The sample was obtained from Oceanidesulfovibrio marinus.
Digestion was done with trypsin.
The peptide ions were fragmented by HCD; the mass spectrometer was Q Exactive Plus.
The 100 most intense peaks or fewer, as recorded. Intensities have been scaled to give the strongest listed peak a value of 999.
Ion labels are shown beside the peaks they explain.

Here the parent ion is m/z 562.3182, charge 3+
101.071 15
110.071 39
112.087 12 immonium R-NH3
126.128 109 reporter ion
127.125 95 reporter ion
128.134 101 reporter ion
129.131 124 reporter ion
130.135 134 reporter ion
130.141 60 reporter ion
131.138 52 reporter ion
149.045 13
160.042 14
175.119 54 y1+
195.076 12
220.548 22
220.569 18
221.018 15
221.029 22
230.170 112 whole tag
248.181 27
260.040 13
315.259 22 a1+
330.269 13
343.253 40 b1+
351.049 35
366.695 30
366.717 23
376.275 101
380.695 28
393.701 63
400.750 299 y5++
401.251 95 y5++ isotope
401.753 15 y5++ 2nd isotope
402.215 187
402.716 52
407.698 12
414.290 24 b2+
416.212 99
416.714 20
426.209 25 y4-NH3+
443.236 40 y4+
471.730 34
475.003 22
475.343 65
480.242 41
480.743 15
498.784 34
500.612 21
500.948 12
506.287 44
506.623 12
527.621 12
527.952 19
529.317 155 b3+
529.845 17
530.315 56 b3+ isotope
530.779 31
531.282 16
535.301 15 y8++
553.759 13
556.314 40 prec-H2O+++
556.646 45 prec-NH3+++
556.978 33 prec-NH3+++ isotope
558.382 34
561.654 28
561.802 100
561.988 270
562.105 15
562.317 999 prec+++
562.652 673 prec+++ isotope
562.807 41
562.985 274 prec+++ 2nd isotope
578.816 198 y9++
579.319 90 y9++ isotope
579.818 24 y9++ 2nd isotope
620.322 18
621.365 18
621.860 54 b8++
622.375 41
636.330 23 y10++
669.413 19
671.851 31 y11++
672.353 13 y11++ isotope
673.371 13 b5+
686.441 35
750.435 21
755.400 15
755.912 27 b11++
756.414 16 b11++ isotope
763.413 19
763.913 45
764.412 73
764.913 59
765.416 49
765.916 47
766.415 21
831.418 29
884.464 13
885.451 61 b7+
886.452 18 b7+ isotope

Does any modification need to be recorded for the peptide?
Yes. Present: a TMT 6/10/11-plex tag on the N-terminus, deamidation on N3 and a TMT 6/10/11-plex tag on K8.

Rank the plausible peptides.
(+229.16)-IAN(+0.98)SGPDK(+229.16)PGNR
Reliability: 99%
Lower-ranked matches: none